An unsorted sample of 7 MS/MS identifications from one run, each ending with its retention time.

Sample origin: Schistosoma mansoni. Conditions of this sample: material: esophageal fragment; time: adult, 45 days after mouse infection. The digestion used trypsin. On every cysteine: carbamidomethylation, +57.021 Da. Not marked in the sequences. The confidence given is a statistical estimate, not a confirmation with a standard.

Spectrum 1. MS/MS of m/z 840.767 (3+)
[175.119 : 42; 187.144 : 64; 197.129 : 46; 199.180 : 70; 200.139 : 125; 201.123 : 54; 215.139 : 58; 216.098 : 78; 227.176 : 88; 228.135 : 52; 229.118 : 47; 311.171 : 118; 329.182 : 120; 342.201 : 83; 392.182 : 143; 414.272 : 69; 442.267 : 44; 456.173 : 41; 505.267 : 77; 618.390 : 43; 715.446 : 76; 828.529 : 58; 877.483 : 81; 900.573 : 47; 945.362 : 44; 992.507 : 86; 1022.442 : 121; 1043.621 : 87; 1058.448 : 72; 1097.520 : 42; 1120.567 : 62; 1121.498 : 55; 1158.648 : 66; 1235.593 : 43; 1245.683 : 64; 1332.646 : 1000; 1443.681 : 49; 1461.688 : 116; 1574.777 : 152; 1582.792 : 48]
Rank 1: LTNIYDILLEPDQDCVTEIKK
Certainty: 0.99
Labelled peaks: a(2) at 187.144, b(2)-H2O at 197.129, internal IL-CO at 199.180, internal NI-CO at 200.139, internal VT at 201.123, b(2) at 215.139, internal TN at 216.098, internal IL at 227.176, internal NI at 228.135, internal DI at 229.118, b(3)-H2O at 311.171, b(3) at 329.182, internal DIL at 342.201, internal IYD at 392.182, a(4) at 414.272, b(4) at 442.267, internal PDQD at 456.173, internal IYDI at 505.267, y(7) at 877.483, y(8) at 992.507, y(9) at 1120.567, y(10) at 1235.593, y(11) at 1332.646, y(12)-H2O at 1443.681, y(12) at 1461.688, y(13) at 1574.777
RT (min): 66.9

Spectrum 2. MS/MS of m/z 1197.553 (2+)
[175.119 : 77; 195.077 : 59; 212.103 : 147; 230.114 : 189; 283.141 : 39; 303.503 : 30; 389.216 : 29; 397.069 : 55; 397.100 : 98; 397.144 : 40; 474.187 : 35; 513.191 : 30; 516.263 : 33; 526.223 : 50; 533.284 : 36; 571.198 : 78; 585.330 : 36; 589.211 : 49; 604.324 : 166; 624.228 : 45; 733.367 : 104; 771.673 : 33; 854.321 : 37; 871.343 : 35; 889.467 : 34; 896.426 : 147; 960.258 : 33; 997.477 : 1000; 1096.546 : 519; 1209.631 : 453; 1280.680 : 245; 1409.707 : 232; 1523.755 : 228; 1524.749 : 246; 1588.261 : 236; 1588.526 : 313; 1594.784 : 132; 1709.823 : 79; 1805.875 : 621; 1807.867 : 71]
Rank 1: TQEDDPNANEALVTYEANMIR
Certainty: 0.99
Labelled peaks: y(1) at 175.119, b(2)-H2O at 212.103, b(2) at 230.114, internal PNA at 283.141, b(4) at 474.187, y(4)-NH3 at 516.263, internal PNANE at 526.223, y(4) at 533.284, b(5)-H2O at 571.198, b(5) at 589.211, y(5) at 604.324, y(6) at 733.367, b(8)-NH3 at 854.321, b(8) at 871.343, y(7) at 896.426, y(8) at 997.477, y(9) at 1096.546, y(10) at 1209.631, y(12) at 1409.707, y(13) at 1523.755, y(13) 13C at 1524.749, y(14) at 1594.784, y(16) at 1805.875
RT (min): 60.6

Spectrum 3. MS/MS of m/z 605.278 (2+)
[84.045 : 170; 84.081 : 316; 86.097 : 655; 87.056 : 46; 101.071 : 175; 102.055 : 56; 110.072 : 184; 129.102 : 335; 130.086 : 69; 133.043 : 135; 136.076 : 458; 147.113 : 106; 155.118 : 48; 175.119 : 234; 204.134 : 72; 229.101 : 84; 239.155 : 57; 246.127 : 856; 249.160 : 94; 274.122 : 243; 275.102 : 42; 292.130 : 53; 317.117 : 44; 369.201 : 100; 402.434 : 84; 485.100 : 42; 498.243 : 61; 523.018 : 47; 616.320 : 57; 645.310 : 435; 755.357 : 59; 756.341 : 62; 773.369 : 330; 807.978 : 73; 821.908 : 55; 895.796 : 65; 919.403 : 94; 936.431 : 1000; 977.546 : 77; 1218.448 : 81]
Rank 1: CLYQFEGHR
Certainty: 0.99
Labelled peaks: imm(E-H2O) at 84.045, imm(L/I) at 86.097, imm(Q) at 101.071, imm(E) at 102.055, imm(H) at 110.072, a(1) at 133.043, imm(Y) at 136.076, y(1) at 175.119, a(2) at 246.127, b(2) at 274.122, internal YQ at 292.130, y(3) at 369.201, y(4) at 498.243, y(5) at 645.310, y(6)-H2O at 755.357, y(6)-NH3 at 756.341, y(6) at 773.369, y(7)-NH3 at 919.403, y(7) at 936.431
RT (min): 32.6

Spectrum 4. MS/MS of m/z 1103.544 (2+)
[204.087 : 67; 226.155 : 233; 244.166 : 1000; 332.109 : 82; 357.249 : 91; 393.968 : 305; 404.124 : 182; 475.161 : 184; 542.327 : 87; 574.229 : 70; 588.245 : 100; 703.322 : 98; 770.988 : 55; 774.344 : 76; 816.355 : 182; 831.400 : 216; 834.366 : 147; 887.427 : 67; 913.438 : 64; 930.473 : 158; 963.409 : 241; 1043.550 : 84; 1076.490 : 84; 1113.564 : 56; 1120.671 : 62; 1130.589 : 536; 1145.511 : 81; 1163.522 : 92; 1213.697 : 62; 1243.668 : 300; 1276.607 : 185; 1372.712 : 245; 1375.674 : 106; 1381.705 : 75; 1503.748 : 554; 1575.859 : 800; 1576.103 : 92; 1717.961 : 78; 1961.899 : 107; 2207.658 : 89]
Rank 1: VSDESGKMEISLVCENALPK
Certainty: 0.99
Labelled peaks: y(2)-H2O at 226.155, y(2) at 244.166, internal SDE at 332.109, y(3) at 357.249, internal CEN at 404.124, internal CENA at 475.161, y(5) at 542.327, b(7) at 703.322, b(8)-H2O at 816.355, y(7) at 831.400, b(8) at 834.366, y(8)-NH3 at 913.438, y(8) at 930.473, b(9) at 963.409, y(9) at 1043.550, b(10) at 1076.490, y(10)-NH3 at 1113.564, y(10) at 1130.589, b(11)-H2O at 1145.511, b(11) at 1163.522, y(11) at 1243.668, b(12) at 1276.607, y(12) at 1372.712, b(13) at 1375.674, y(13) at 1503.748
RT (min): 51.3

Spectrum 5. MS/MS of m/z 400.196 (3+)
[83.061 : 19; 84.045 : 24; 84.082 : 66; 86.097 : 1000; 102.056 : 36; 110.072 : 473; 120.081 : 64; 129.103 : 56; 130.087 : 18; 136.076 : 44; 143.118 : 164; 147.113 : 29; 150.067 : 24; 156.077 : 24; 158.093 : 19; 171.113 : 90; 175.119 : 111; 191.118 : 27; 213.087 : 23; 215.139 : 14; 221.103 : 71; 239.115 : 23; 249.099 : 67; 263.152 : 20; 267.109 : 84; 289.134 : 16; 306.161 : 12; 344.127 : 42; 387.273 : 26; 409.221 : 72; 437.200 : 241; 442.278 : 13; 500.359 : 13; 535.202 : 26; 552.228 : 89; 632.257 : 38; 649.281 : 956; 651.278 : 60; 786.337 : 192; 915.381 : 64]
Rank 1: LGLEHPDMMR
Certainty: 0.99
Labelled peaks: imm(E-H2O) at 84.045, imm(L/I) at 86.097, imm(E) at 102.056, imm(H) at 110.072, a(2) at 143.118, y(1)-NH3 at 158.093, b(2) at 171.113, y(1) at 175.119, internal PD at 213.087, internal EH-CO at 239.115, internal EH-H2O at 249.099, internal EH at 267.109, y(2)-NH3 at 289.134, y(2) at 306.161, internal PDM at 344.127, y(3) at 437.200, y(4)-NH3 at 535.202, y(4) at 552.228, y(5)-NH3 at 632.257, y(5) at 649.281, y(6) at 786.337, y(7) at 915.381
RT (min): 37.7

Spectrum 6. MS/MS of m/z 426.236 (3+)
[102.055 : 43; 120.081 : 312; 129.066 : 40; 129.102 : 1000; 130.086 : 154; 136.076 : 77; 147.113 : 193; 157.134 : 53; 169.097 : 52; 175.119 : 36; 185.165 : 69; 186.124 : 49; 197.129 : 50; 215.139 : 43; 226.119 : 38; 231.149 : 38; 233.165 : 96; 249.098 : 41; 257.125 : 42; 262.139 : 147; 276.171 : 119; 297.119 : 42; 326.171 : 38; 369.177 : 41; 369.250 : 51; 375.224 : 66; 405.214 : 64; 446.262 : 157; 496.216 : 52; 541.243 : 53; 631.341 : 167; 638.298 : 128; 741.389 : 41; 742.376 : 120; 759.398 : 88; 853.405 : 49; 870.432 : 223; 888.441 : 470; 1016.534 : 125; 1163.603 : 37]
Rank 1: IFKEQGQALDK
Certainty: 0.99
Labelled peaks: imm(E) at 102.055, imm(F) at 120.081, y(1)-H2O at 129.102, y(1)-NH3 at 130.086, y(1) at 147.113, b(3)-H2O 2+ at 186.124, a(2) at 233.165, internal GQA at 257.125, y(2) at 262.139, internal FK at 276.171, y(3) at 375.224, internal FKE at 405.214, y(4) at 446.262, y(6) at 631.341, y(7)-H2O at 741.389, y(7)-NH3 at 742.376, y(7) at 759.398, y(8)-H2O at 870.432, y(8) at 888.441, y(9) at 1016.534, y(10) at 1163.603
RT (min): 26.6

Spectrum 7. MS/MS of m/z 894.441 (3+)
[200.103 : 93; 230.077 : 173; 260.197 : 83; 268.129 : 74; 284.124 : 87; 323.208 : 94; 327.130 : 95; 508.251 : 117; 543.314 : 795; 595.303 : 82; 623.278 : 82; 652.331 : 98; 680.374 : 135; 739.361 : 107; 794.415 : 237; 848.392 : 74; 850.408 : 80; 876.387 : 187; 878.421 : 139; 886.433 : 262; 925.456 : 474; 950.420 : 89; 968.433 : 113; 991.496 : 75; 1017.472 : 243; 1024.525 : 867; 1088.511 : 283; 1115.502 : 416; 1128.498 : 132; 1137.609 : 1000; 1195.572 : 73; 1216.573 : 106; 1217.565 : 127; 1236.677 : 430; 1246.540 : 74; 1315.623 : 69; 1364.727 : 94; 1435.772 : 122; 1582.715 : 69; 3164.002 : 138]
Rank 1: NDPPKEAESFMAQVIVMNHPGEIK
Certainty: 0.99
Labelled peaks: internal AQ at 200.103, b(2) at 230.077, y(2) at 260.197, b(5)-NH3 2+ at 268.129, internal PGE at 284.124, internal PPK at 323.208, b(3) at 327.130, y(5) at 543.314, internal PPKEAE at 652.331, y(6) at 680.374, y(7) at 794.415, y(8) at 925.456, b(9)-H2O at 950.420, b(9) at 968.433, y(9) at 1024.525, b(10) at 1115.502, y(10) at 1137.609, y(11) at 1236.677, b(11) at 1246.540, y(12) at 1364.727, y(13) at 1435.772
RT (min): 62.0